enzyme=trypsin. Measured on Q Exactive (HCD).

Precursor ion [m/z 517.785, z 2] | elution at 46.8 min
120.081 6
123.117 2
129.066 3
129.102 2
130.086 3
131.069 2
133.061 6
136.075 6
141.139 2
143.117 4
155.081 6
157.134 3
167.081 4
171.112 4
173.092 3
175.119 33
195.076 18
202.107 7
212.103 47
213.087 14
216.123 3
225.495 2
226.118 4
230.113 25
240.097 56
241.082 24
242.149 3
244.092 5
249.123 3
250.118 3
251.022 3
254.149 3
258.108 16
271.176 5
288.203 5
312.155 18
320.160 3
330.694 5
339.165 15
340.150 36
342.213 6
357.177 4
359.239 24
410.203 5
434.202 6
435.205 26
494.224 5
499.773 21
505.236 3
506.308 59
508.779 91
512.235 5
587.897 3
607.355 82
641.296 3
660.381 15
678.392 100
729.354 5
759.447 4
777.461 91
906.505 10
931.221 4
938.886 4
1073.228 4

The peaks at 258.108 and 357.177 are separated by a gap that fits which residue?
It works out to 99.069, which fits valine (V) (residue mass 99.068).

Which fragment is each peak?
y6 = 678.392; y7 = 777.461; parent-H2O(2+) = 508.779; y5 = 607.355; y4 = 506.308; b2-H2O = 240.097; b3-NH3 = 340.150; y1 = 175.119; a2 = 230.113; b2-NH3 = 241.082; y3 = 359.239; b2 = 258.108; b3-H2O = 339.165; y6-H2O = 660.381; y8 = 906.505; internal AT-H2O = 155.081; y3-NH3 = 342.213; immonium F = 120.081; b4-H2O = 410.203; b7-H2O = 729.354; y6-H2O(2+) = 330.694; y2 = 288.203; b5-NH3 = 512.235; y2-NH3 = 271.176; internal VA-CO = 143.117; y7-H2O = 759.447; internal VA = 171.112; b3 = 357.177; internal ATF = 320.160; internal TF = 249.123; internal AT = 173.092

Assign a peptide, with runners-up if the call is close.
1. QEVATFALR [almost certain, 99%]

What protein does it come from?
Phage tail protein (THSYN_15335, A0A2K8U9F4), residues 110 to 118.

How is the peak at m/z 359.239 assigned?
The peak at m/z 359.239 belongs to y3, i.e. the last 3 residues (ALR), charge 1+.